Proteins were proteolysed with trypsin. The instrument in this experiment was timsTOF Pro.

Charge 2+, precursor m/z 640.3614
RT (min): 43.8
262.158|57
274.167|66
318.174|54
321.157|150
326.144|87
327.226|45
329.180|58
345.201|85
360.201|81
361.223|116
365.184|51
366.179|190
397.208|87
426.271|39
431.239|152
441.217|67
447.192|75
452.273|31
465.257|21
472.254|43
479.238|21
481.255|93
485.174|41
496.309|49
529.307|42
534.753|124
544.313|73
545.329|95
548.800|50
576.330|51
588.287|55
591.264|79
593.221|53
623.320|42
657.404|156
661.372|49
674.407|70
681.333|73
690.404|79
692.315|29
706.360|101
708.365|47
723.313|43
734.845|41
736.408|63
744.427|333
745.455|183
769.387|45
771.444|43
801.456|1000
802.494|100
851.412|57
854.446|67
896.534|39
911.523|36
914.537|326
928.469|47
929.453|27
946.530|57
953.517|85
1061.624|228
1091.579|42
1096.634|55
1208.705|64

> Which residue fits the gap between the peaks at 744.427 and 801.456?
The two peaks differ by 57.029; this matches glycine (G), residue mass 57.021.

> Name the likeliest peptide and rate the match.
1) AFFIGSLIAQGR	0.99

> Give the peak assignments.
360.20 = y(3), 366.18 = b(3), 426.27 = internal LIAQ, 431.24 = y(4), 544.31 = y(5), 623.32 = b(6), 657.40 = y(6), 736.41 = b(7), 744.43 = y(7), 801.46 = y(8), 896.53 = y(9)-H2O, 914.54 = y(9), 1061.62 = y(10)

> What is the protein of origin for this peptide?
Uncharacterized protein (CCNA_00046, A0A0H3C551), residues 86 to 97.